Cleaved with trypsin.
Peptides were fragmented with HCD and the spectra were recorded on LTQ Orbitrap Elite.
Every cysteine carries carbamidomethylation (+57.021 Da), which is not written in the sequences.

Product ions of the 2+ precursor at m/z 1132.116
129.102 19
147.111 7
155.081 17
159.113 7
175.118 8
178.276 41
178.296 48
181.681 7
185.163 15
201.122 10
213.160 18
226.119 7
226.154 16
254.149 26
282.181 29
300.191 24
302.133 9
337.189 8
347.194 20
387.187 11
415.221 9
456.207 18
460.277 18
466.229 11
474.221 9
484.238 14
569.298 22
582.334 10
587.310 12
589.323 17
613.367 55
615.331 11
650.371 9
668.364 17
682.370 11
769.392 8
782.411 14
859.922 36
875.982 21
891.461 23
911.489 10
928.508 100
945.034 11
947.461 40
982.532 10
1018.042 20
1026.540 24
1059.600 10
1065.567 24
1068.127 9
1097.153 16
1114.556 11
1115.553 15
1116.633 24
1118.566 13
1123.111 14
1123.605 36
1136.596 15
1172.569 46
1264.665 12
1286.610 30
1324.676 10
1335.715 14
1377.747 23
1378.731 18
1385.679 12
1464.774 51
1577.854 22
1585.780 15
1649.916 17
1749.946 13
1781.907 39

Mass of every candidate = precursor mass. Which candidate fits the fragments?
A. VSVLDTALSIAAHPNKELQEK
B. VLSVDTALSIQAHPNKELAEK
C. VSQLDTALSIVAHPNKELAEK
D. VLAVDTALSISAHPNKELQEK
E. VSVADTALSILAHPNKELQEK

B, namely VLSVDTALSIQAHPNKELAEK. Matches (b and y ions) = 7 for A, 18 for B, 9 for C, 2 for D and 1 for E.

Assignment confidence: 99%
Identified fragments:
mz,ion
147.111,y1
347.194,y3
460.277,y4
589.323,y5
928.508,y8
1065.567,y9
1136.596,y10
1264.665,y11
1377.747,y12
1464.774,y13
1577.854,y14
1749.946,y16
982.532,y18^2
213.160,b2
300.191,b3
615.331,b6
1335.715,b13
668.364,b13^2
129.102,y1-18
911.489,y8-17
282.181,b3-18
185.163,a2
1123.111,p-18^2
1123.605,p-17^2
302.133,internal SVD
387.187,internal VDTA
415.221,internal LSVD